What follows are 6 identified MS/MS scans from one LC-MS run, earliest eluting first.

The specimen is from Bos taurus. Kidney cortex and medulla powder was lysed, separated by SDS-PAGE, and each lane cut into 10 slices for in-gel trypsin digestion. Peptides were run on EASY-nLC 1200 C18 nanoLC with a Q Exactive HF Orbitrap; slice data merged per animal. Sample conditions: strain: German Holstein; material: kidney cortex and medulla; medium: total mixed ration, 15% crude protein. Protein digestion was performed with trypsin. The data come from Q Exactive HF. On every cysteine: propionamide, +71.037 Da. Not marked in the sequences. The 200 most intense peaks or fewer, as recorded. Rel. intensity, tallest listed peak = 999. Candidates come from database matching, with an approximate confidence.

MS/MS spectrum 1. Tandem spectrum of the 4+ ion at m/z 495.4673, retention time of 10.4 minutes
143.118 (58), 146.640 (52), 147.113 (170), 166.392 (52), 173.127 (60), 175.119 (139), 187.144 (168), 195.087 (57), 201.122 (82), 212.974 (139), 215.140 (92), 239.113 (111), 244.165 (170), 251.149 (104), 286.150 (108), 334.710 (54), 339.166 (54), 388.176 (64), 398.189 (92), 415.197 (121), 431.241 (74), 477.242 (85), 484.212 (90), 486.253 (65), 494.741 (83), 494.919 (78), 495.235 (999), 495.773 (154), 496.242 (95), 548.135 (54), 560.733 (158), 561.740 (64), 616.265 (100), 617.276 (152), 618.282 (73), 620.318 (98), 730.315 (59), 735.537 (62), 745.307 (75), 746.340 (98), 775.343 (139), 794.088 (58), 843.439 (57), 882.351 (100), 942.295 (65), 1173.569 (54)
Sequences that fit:
1) REESNEITHSQDM(+15.99)EEK via the M+1 peak: high
Calculated monoisotopic mass: 1976.8382 Da
Cleavages seen: 7 of 15
Neutral mass: 1977.840 Da (M+1 peak)
Ion assignments: [(147.113, "y1+"), (560.733, "y9++"), (617.276, "y10++"), (415.197, "b3+"), (286.150, "b2+"), (882.351, "y7+"), (616.265, "b5+"), (484.212, "b4-H2O+"), (745.307, "b6+"), (388.176, "y3-NH3+"), (730.315, "y12-NH3++")]

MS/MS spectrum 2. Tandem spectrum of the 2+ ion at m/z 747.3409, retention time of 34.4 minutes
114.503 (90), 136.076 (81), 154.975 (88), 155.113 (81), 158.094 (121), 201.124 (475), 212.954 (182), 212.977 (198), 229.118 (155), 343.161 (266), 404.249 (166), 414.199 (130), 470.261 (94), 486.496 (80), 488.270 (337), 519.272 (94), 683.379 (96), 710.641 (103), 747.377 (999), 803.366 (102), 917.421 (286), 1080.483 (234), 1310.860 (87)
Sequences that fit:
1) DINAYNGEEPTE(+14.02)K: high
Calculated monoisotopic mass: 1492.6682 Da
Cleavages seen: 5 of 12
Neutral mass: 1492.667 Da
Ion assignments: [(201.124, "a2+"), (488.270, "y4+"), (917.421, "y8+"), (343.161, "b3+"), (1080.483, "y9+"), (229.118, "b2+"), (414.199, "b4+"), (470.261, "y4-H2O+"), (136.076, "imm(Y)")]

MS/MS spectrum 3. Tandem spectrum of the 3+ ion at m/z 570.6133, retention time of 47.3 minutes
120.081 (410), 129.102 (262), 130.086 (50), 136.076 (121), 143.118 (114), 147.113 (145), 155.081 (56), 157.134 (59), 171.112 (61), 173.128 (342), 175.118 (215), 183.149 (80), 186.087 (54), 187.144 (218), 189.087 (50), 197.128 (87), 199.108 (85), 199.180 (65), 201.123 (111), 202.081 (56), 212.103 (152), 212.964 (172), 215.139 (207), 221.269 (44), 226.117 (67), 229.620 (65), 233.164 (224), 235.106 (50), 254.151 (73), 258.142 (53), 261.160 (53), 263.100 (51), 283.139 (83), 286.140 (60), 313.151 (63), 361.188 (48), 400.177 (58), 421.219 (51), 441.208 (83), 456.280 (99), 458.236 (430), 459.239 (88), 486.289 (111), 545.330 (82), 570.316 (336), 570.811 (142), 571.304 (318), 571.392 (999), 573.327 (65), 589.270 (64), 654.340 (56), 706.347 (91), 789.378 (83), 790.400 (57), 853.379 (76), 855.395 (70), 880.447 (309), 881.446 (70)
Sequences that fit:
1) LTITSNPEM(+15.99)TFPGER via the M+1 peak: high
Calculated monoisotopic mass: 1707.8138 Da
Cleavages seen: 6 of 14
Neutral mass: 1708.818 Da (M+1 peak)
Ion assignments: [(458.236, "y4+"), (120.081, "imm(F)"), (187.144, "a2+"), (175.118, "y1+"), (215.139, "b2+"), (706.347, "y6+"), (459.239, "y4+ isotope"), (197.128, "b2-H2O+"), (441.208, "y4-NH3+"), (789.378, "y14-H2O++"), (853.379, "y7+"), (229.620, "y4++"), (361.188, "y3+")]

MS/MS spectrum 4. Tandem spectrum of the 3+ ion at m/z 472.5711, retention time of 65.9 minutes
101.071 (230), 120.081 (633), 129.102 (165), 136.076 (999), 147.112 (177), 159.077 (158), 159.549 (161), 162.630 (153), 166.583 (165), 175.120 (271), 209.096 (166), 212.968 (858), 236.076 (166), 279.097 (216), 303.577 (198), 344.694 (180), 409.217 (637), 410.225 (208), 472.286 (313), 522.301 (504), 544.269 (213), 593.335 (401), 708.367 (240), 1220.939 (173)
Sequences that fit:
1) SGQSALYDALFSR via the M+1 peak: very high
Calculated monoisotopic mass: 1413.6888 Da
Cleavages seen: 6 of 12
Neutral mass: 1414.691 Da (M+1 peak)
Ion assignments: [(136.076, "imm(Y)"), (409.217, "y3+"), (120.081, "imm(F)"), (522.301, "y4+"), (593.335, "y5+"), (175.120, "y1+"), (708.367, "y6+"), (101.071, "imm(Q)"), (279.097, "int. YD"), (544.269, "b6+"), (159.077, "int. SA")]

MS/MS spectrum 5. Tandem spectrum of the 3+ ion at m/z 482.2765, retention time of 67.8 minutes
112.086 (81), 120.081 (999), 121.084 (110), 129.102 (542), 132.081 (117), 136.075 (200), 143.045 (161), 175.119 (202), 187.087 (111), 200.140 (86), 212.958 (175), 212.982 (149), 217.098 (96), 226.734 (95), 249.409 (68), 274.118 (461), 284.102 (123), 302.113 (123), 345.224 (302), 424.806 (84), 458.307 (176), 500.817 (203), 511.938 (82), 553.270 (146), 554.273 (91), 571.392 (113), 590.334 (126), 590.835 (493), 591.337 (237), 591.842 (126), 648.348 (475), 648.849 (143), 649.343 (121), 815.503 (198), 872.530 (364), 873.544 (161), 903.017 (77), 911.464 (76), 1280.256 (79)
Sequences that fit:
1) DWAAKGPFLLGIR via the M+1 peak: very high
Calculated monoisotopic mass: 1442.8034 Da
Cleavages seen: 7 of 12
Neutral mass: 1443.808 Da (M+1 peak)
Ion assignments: [(120.081, "imm(F)"), (274.118, "a2+"), (872.530, "y8+"), (345.224, "y3+"), (500.817, "y9++"), (175.119, "y1+"), (458.307, "y4+"), (284.102, "b2-H2O+"), (302.113, "b2+"), (571.392, "y5+"), (121.084, "imm(F) isotope"), (200.140, "int. AK"), (112.086, "imm(R-NH3)")]

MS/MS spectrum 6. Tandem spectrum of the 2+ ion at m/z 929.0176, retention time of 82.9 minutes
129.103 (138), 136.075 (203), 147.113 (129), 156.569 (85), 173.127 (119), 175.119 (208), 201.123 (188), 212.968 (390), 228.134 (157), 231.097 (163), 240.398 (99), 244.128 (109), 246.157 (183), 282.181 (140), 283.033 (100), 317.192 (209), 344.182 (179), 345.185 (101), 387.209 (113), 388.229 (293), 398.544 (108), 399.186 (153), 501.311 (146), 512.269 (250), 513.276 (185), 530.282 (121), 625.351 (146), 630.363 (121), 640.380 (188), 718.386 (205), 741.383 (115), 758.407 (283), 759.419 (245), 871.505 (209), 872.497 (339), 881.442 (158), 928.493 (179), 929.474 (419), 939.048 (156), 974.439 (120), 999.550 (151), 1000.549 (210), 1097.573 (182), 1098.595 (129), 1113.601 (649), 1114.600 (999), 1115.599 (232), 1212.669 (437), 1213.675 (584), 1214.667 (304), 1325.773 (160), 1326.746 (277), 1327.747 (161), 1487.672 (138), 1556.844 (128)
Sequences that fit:
1) LSVTELVNQLQEIAAAR via the M+2 peak: very high
Calculated monoisotopic mass: 1854.0211 Da
Cleavages seen: 13 of 16
Neutral mass: 1856.021 Da (M+2 peak)
Ion assignments: [(1114.600, "y10+ isotope"), (1113.601, "y10+"), (1213.675, "y11+ isotope"), (1212.669, "y11+"), (1214.667, "y11+ 2nd isotope"), (388.229, "y4+"), (758.407, "y7+"), (512.269, "b5-H2O+"), (1115.599, "y10+ 2nd isotope"), (1000.549, "y9+ isotope"), (871.505, "y8+"), (317.192, "y3+"), (175.119, "y1+"), (201.123, "b2+"), (513.276, "b5-H2O+ isotope"), (246.157, "y2+"), (344.182, "int. TEL"), (231.097, "int. TE"), (1325.773, "y12+"), (999.550, "y9+"), (501.311, "y5+"), (625.351, "b6-H2O+"), (282.181, "b3-H2O+"), (630.363, "y6+"), (530.282, "b5+"), (173.127, "a2+"), (741.383, "y7-NH3+")]